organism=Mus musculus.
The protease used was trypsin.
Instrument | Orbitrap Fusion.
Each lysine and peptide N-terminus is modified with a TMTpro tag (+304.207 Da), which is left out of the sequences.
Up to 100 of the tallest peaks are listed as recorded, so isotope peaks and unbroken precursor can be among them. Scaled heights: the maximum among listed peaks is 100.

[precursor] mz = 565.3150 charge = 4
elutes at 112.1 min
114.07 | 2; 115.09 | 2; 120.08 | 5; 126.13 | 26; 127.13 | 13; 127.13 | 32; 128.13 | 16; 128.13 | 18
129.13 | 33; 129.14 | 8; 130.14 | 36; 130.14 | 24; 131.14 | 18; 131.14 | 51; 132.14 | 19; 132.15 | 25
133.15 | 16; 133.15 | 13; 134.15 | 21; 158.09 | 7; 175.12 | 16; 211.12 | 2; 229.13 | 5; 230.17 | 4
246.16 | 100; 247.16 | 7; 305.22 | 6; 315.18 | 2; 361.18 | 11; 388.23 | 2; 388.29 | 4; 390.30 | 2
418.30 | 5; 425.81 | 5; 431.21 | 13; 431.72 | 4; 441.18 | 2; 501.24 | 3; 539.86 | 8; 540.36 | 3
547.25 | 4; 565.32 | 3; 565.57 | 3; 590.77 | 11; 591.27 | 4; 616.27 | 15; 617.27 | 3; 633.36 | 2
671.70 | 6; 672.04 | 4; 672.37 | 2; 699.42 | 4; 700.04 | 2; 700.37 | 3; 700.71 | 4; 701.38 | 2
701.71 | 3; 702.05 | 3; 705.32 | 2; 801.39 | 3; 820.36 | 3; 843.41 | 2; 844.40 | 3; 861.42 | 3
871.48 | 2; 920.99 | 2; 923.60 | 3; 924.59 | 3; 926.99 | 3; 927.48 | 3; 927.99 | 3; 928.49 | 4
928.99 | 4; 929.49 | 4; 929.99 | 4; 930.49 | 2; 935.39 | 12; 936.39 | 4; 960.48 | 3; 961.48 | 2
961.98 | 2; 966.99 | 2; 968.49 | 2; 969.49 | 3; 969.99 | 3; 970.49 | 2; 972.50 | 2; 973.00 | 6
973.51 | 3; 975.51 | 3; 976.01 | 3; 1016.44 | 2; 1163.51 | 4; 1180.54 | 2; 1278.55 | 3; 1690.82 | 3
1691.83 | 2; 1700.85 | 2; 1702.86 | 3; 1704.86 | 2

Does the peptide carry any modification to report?
Modifications to report: none.

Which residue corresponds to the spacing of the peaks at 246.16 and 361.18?
The step is 115.02; aspartate (D) has residue mass 115.03 and matches it.

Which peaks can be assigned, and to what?
175.12 is y1+ +R; 246.16 is y2+ +A; 361.18 is y3+ +D; 547.25 is y5+ +AD; 861.42 is y8+ +SAR; 431.21 is y8++; 1180.54 is y11+ +FGD; 590.77 is y11++; 920.99 is y14++ +KID; 418.30 is b1+ +L; 425.81 is b2++ +K; 539.86 is b4++ +ID; 699.42 is b7++ +FGD; 633.36 is b12+++; 671.70 is b13+++ +D; 158.09 is y1-NH3+; 229.13 is y2-NH3+; 843.41 is y8-H2O+; 844.40 is y8-NH3+; 1016.44 is y10-NH3+; 1163.51 is y11-NH3+; 1278.55 is y12-NH3+; 390.30 is a1+; 565.32 is prec++++; 315.18 is int SAR; 120.08 is imm(F); 305.22 is tag ion; 126.13 is reporter ion; 127.13 is reporter ion; 127.13 is reporter ion; 128.13 is reporter ion; 128.13 is reporter ion; 129.13 is reporter ion; 129.14 is reporter ion; 130.14 is reporter ion; 130.14 is reporter ion; 131.14 is reporter ion; 131.14 is reporter ion; 132.14 is reporter ion; 132.15 is reporter ion; 133.15 is reporter ion; 133.15 is reporter ion; 134.15 is reporter ion; 247.16 is y2+ M+1; 431.72 is y8++ M+1; 540.36 is b4++ M+1; 565.57 is prec++++ M+1; 591.27 is y11++ M+1; 672.04 is b13+++ M+1; 672.37 is b13+++ M+2

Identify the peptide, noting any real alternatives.
  LKIDFGDSARADDAR (99%)

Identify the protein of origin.
Guanine nucleotide-binding protein G(i) subunit alpha-1 (Gnai1, B2RSH2), residues 91 to 105.

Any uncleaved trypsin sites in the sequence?
2 (after K2 and R10).

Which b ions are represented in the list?
b1, b2, b4, b7, b12 and b13.